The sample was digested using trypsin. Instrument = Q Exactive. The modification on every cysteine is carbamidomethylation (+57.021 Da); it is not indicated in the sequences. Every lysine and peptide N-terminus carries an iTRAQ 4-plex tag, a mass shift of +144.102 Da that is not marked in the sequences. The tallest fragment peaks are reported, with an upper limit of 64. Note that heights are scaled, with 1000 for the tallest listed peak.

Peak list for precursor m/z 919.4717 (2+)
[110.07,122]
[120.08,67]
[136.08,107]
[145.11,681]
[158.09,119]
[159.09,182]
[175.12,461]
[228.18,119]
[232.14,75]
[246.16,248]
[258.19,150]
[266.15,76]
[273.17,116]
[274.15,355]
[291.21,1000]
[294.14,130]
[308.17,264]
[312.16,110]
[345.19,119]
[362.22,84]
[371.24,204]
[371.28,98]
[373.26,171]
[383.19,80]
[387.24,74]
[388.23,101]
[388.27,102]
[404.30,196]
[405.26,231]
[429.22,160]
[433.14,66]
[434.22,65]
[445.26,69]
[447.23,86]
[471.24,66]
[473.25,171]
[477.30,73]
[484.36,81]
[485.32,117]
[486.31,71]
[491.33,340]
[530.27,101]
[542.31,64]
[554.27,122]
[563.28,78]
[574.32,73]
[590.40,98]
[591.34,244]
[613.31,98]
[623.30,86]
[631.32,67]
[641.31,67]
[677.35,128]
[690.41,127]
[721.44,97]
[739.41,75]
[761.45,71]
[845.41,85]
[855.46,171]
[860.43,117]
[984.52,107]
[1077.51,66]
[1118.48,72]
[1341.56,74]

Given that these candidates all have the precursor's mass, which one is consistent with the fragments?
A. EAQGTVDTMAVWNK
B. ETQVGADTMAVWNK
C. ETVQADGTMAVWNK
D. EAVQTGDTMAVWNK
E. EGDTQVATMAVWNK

It is A, EAQGTVDTMAVWNK. Matched b and y ions by option: 12 for A, 8 for B, 8 for C, 9 for D and 8 for E.

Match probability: 99%
Peaks accounted for:
291.21 y1
405.26 y2
591.34 y3
690.41 y4
761.45 y5
274.15 b1
345.19 b2
473.25 b3
530.27 b4
631.32 b5
845.41 b7
1077.51 b9
388.23 y2-NH3
574.32 y3-NH3
613.31 b5-H2O
246.16 a1
445.26 a3
159.09 Imm-W
145.11 cleaved tag